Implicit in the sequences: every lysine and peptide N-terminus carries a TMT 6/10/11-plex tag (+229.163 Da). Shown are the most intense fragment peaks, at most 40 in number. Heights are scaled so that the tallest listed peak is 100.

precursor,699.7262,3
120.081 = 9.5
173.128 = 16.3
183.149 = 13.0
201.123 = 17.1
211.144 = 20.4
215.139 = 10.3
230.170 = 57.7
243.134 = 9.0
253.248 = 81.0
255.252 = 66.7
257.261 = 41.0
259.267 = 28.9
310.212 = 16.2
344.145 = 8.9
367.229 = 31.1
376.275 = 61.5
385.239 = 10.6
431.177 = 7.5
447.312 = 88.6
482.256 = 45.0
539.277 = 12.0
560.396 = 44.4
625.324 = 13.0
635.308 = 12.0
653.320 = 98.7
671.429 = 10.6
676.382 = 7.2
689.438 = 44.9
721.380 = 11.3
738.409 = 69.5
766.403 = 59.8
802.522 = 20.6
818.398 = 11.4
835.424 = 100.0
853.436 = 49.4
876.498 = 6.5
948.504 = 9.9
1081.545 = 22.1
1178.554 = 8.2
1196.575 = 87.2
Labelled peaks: 173.13 internal-IS-CO, 201.12 internal-IS, 215.14 internal-IE-CO, 230.17 tag ion, 243.13 internal-IE, 344.15 internal-LDD, 367.23 b1, 376.28 y1, 431.18 internal-SLDD, 447.31 y2, 482.26 b2, 539.28 b3, 560.40 y3, 625.32 a4, 635.31 b4-H2O, 653.32 b4, 671.43 y4-H2O, 689.44 y4, 738.41 a5, 766.40 b5, 802.52 y5, 835.42 b6-H2O, 853.44 b6, 948.50 b7-H2O, 1081.55 b8, 1178.55 b9-H2O, 1196.58 b9
Peptide: HN[Deamidated]GNISLDDVIEIAK
Certainty: 0.98
Molecular formula: C86[13C]8H155N21[15N]2O30; Monoisotopic mass: 2096.1519 Da; Backbone bonds with an ion: 13 of 14; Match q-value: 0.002; Measured neutral mass: 2096.157 Da; Residues whose order the peaks leave open: L7-D8

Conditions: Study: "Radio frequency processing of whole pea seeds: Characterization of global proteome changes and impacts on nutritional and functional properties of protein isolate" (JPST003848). The specimen is from Lathyrus oleraceus subsp. oleraceus. Conditions of this sample: material: seed protein isolate. Protein digestion was performed with trypsin. For these measurements the instrument was Q Exactive.